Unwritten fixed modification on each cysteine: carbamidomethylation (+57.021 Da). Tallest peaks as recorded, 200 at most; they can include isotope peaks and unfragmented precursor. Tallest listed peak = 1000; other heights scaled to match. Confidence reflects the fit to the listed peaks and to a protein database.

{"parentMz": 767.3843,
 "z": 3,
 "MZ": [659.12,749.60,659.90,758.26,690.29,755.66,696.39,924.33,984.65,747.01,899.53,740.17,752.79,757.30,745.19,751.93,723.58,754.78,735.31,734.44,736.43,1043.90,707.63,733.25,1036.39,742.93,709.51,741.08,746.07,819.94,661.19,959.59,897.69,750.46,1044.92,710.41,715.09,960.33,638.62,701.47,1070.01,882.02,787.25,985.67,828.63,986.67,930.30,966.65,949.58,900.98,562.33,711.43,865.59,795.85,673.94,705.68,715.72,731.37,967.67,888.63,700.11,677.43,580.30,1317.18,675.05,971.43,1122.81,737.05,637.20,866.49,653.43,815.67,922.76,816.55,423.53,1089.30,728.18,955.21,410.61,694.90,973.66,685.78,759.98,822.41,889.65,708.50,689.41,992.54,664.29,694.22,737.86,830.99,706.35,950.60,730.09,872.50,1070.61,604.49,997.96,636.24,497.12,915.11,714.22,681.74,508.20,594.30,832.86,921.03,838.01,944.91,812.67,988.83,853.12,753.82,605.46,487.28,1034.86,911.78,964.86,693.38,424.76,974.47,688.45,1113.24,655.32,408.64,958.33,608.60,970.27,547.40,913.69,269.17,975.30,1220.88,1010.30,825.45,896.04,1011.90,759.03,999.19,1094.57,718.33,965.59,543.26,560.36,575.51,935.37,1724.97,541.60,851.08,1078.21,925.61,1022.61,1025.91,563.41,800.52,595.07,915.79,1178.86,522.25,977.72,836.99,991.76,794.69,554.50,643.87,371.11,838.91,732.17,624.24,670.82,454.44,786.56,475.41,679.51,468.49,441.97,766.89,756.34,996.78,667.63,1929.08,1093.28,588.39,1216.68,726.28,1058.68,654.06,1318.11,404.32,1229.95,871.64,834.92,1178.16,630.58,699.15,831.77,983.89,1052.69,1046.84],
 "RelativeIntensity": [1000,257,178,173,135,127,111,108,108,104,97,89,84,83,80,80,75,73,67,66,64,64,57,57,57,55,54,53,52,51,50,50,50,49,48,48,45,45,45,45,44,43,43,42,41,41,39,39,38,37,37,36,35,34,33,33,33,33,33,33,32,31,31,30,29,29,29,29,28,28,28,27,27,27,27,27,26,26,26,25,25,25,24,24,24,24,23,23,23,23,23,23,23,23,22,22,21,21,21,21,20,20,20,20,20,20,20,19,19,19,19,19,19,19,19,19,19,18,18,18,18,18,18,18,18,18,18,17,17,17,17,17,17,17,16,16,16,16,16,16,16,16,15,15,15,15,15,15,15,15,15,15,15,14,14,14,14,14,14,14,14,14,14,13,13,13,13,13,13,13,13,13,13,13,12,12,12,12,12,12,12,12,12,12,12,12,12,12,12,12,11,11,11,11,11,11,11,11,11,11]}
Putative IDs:
1. (+42.01)-ATPAAADATATPPPPLPDEAQQK - high, 99%
Mods: acetylation on the N-terminus
Molecular formula: C100H158N26O36
Error: -0.9 ppm
Share of listed intensity explained: 21%
Cleavages seen: 8 of 22
Residues the ladder does not order: A1-A4, A8-T9, P12-A20, Q21-K23
Ion assignments: y12^2 at 659.12 | y13^2 at 709.51 | y14^2 at 745.19 | y16^2 at 830.99 | y17^2 at 888.63 | y18^2 at 924.33 | y19^2 at 959.59 | b11 at 984.65 | b20^2 at 949.58 | b11 iso1 at 985.67

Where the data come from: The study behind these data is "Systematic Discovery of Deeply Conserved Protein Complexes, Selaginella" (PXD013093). Species of origin: Selaginella moellendorffii. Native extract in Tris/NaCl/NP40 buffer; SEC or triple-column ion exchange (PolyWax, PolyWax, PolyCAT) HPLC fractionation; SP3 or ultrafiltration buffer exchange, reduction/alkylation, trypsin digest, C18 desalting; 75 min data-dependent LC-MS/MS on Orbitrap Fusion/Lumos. Sample details: run type: fraction series; material: green tissue; extract: native protein extract, size exclusion chromatography; fraction: SEC fraction 33. Protease for the digest: trypsin. Mass spectrometer used: Orbitrap Fusion Lumos. Fragments were measured at unit resolution, so match them within 0.5 m/z.